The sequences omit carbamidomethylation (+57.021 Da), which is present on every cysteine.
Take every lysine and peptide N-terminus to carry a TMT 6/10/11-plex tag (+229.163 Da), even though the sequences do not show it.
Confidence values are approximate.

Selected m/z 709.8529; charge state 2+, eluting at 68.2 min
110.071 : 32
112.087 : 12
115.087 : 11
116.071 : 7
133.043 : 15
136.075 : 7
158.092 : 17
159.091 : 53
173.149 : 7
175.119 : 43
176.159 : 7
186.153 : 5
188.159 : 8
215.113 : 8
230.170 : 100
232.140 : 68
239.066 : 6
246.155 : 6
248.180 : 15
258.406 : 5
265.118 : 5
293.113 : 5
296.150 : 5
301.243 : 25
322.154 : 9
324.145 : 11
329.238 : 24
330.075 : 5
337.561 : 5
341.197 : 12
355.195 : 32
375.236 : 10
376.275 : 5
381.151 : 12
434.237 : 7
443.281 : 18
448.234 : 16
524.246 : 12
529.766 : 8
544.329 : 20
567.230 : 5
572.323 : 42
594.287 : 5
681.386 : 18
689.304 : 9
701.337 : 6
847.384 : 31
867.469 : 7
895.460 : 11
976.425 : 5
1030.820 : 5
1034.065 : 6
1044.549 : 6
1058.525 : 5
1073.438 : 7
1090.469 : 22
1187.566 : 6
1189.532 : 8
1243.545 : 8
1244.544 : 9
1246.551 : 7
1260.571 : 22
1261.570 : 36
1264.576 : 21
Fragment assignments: 175.12 y1 +R, 232.14 y2 +G, 524.25 y4 +YE, 847.38 y6 +HW, 976.43 y7 +E, 1090.47 y8 +N, 329.24 b1 +V, 443.28 b2 +N, 572.32 b3 +E, 355.20 b4^2 +H, 895.46 b5 +W, 448.23 b5^2, 1058.53 b6 +Y, 529.77 b6^2, 1187.57 b7 +E, 594.29 b7^2, 158.09 y1-17, 215.11 y2-17, 1073.44 y8-17, 301.24 a1, 544.33 a3, 867.47 a5, 701.34 p-17^2, 265.12 internal-YE-28, 293.11 internal-YE, 296.15 internal-HW-28, 324.15 internal-HW, 381.15 internal-NEH, 567.23 internal-NEHW, 110.07 immonium H, 112.09 immonium R-17, 136.08 immonium Y, 159.09 immonium W, 230.17 tag ion
Assignment: VNEHWYEGR - very strong, 99%
Modified residues: only the fixed ones | Molecular formula: C61[13C]4H92N17[15N]O18 | Calculated monoisotopic mass: 1417.6942 Da | Backbone bonds with an ion: 8 of 8 | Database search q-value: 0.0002 | Source protein: Vinexin (Sorbs3, Q9R1Z8) | Species: Mus musculus

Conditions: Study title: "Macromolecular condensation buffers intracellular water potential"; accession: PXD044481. Source organism: Mus musculus. The sample: material: primary lung fibroblasts; tmt channels: control, hypoosmotic, hyperosmotic, low temperature, high temperature (duplicates) mixed in one run. The proteins were cleaved with trypsin. Measured on Q Exactive (HCD).